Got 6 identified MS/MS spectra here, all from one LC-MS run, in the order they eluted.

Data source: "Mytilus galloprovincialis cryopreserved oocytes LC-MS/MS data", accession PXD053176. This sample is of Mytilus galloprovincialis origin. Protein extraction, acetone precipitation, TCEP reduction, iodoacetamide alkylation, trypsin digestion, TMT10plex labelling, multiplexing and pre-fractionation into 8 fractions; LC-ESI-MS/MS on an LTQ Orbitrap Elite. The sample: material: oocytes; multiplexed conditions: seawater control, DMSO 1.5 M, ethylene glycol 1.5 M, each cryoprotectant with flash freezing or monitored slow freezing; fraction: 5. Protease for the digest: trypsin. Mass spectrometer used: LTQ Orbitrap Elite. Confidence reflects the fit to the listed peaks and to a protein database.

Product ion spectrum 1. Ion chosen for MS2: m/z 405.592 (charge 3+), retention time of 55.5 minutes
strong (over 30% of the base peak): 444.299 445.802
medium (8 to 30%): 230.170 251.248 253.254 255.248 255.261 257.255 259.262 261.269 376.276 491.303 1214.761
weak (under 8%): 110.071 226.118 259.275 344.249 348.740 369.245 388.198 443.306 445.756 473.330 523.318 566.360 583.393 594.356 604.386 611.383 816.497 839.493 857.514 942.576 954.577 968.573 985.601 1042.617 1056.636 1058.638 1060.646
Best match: [TMT6plex]-RPGAIDK[TMT6plex], strong
Calculated mass: 1213.7549 Da | Bond coverage: 3 of 6 | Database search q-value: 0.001 | Precursor neutral mass: 1213.754 Da
Explained peaks:
- y1, 376.276
- y2, 491.303
- y3, 604.386
- b4, 611.383
- b6, 839.493
- b3-NH3, 523.318
- b4-NH3, 594.356
- parent, 1214.761
- cleaved tag, 230.170

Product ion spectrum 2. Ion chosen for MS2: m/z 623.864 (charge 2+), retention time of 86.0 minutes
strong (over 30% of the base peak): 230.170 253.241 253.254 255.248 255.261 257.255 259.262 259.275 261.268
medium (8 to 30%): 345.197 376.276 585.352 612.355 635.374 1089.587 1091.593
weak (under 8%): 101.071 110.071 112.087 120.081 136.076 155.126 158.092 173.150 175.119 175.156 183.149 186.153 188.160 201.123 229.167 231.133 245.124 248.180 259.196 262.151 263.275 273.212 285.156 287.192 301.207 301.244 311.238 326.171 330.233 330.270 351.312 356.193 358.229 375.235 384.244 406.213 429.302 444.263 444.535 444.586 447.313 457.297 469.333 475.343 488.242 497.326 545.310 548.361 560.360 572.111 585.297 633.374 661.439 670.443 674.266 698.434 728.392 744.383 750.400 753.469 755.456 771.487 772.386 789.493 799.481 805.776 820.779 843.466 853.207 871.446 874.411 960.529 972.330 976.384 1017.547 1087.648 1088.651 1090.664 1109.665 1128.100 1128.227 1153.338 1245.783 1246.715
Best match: [TMT6plex]-GPIDC[Carbamidomethyl]VK[TMT6plex], strong
Calculated mass: 1245.7157 Da | Bond coverage: 6 of 6 | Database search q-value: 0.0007 | Precursor neutral mass: 1245.713 Da
Explained peaks:
- y1, 376.276
- y2, 475.343
- y3, 635.374
- y4, 750.400
- y6, 960.529
- b1, 287.192
- b2, 384.244
- b3, 497.326
- b4, 612.355
- b5, 772.386
- b6, 871.446
- a1, 259.196
- a3, 469.333
- parent, 1246.715
- cleaved tag, 230.170

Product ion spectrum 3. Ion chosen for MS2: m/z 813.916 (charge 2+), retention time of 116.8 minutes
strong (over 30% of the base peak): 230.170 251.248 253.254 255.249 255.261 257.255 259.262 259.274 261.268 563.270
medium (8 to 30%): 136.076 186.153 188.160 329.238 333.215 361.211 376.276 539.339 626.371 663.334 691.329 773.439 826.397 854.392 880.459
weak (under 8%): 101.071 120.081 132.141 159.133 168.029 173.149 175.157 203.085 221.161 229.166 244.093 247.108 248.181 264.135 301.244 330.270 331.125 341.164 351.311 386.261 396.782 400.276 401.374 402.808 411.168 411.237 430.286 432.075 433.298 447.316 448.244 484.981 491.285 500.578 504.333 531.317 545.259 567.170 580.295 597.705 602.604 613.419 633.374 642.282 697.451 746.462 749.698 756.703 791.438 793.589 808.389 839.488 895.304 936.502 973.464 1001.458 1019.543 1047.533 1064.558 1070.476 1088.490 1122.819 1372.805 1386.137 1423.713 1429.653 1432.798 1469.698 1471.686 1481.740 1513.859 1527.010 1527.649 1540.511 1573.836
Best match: [TMT6plex]-MSDQYFSYK[TMT6plex], very strong
Calculated mass: 1625.8165 Da | Bond coverage: 8 of 8 | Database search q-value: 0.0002 | Precursor neutral mass: 1625.817 Da
Explained peaks:
- y1, 376.276
- y2, 539.339
- y3, 626.371
- y4, 773.439
- y5, 936.502
- y6, 1064.558
- b1, 361.211
- b2, 448.244
- b3, 563.270
- b4, 691.329
- b5, 854.392
- b6, 1001.458
- b7, 1088.490
- y6-NH3, 1047.533
- b3-H2O, 545.259
- b7-H2O, 1070.476
- a1, 333.215
- a4, 663.334
- a5, 826.397
- a6, 973.464
- imm(Q), 101.071
- imm(F), 120.081
- imm(Y), 136.076
- cleaved tag, 230.170
Further peaks fit a co-eluting peptide: [TMT6plex]-VTFTSDIEGAK[TMT6plex] (2+), giving b2 430.286, y2 447.316, y3 504.333, y4 633.374, y5 746.462, b6 880.459

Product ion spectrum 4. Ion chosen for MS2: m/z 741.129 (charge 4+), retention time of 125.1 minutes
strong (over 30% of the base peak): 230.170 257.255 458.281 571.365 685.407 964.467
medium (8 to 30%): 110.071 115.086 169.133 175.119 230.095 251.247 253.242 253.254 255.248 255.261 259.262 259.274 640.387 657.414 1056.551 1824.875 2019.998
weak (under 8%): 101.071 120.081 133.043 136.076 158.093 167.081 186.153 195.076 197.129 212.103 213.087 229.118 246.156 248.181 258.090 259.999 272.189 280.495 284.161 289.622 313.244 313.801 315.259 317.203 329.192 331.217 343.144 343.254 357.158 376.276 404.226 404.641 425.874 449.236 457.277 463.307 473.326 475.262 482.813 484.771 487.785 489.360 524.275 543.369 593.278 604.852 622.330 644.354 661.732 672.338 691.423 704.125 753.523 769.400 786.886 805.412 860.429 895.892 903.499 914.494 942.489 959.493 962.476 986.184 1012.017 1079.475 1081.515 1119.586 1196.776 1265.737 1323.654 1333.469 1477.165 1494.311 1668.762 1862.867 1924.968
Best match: [TMT6plex]-IDINPC[Carbamidomethyl]PVSEGNK[TMT6plex]DPNMFAGTAR, very strong
Calculated mass: 2960.4890 Da | Bond coverage: 11 of 22 | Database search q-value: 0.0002 | Precursor neutral mass: 2960.487 Da
Explained peaks:
- y1, 175.119
- y2, 246.156
- y4, 404.226
- y5, 475.262
- y6, 622.330
- y9, 964.467
- y17, 2019.998
- b1, 343.254
- b2, 458.281
- b3, 571.365
- b4, 685.407
- b6, 942.489
- y1-NH3, 158.093
- y3-H2O, 329.192
- y18-H2O++, 1081.515
- a1, 315.259
- a3, 543.369
- a4, 657.414
- a6, 914.494
- int. PV-CO, 169.133
- int. PV, 197.129
- int. NP, 212.103
- int. DP, 213.087
- int. DI, 229.118
- int. PC[Carbamidomethyl]-CO, 230.095
- int. PC[Carbamidomethyl], 258.090
- int. PVS, 284.161
- int. PNM, 343.144
- int. C[Carbamidomethyl]PV, 357.158
- int. GNK[TMT6plex]D, 644.354
- imm(F), 120.081
- imm(C(cam)), 133.043
- cleaved tag, 230.170

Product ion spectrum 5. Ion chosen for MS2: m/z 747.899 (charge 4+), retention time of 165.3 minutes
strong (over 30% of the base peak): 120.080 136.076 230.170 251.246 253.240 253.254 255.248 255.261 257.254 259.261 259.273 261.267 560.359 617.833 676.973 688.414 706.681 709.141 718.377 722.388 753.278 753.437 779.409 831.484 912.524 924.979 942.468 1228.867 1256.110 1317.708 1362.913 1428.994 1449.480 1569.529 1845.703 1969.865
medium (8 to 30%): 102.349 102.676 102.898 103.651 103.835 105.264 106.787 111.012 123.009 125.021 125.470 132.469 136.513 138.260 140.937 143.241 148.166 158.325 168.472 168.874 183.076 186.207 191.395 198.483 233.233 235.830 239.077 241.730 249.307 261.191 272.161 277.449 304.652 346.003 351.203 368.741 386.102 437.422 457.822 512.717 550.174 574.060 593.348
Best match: [TMT6plex]-SYIEGYQASQADAVVFAGLTGAPSK[TMT6plex], strong
Calculated mass: 2987.5646 Da | Bond coverage: 6 of 24 | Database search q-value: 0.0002 | Precursor neutral mass: 2987.567 Da
Explained peaks:
- y3, 560.359
- y5, 688.414
- b3, 593.348
- b4, 722.388
- b5, 779.409
- b6, 942.468
- imm(F), 120.080
- imm(Y), 136.076
- cleaved tag, 230.170

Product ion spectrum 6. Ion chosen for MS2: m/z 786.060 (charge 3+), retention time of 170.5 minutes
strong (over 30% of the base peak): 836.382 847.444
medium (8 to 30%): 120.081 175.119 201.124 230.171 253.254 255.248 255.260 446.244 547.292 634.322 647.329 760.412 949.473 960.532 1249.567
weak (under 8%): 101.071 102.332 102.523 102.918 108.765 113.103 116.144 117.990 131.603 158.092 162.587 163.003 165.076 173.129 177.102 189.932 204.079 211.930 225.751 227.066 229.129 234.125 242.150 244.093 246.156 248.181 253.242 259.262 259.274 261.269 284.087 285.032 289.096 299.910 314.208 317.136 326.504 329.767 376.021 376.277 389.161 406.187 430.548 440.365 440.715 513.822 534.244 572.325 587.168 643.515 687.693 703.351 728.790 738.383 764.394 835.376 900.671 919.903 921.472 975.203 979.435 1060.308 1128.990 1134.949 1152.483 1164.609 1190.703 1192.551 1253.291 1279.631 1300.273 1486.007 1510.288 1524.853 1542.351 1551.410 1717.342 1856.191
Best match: [TMT6plex]-SETSSDLQDGFLSIIQC[Carbamidomethyl]AR, very strong
Calculated mass: 2355.1579 Da | Bond coverage: 15 of 18 | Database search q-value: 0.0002 | Precursor neutral mass: 2355.158 Da
Explained peaks:
- y1, 175.119
- y2, 246.156
- y3, 406.187
- y4, 534.244
- y5, 647.329
- y6, 760.412
- y7, 847.444
- y8, 960.532
- y10, 1164.609
- b2, 446.244
- b3, 547.292
- b4, 634.322
- b6, 836.382
- b7, 949.473
- b9, 1192.551
- b10, 1249.567
- y1-NH3, 158.092
- y2-NH3, 229.129
- y3-NH3, 389.161
- b5-H2O, 703.351
- a7, 921.472
- int. LS-CO, 173.129
- int. LS, 201.124
- int. LQ, 242.150
- int. QD, 244.093
- int. QC[Carbamidomethyl], 289.096
- int. LSI, 314.208
- imm(Q), 101.071
- imm(F), 120.081
- cleaved tag, 230.171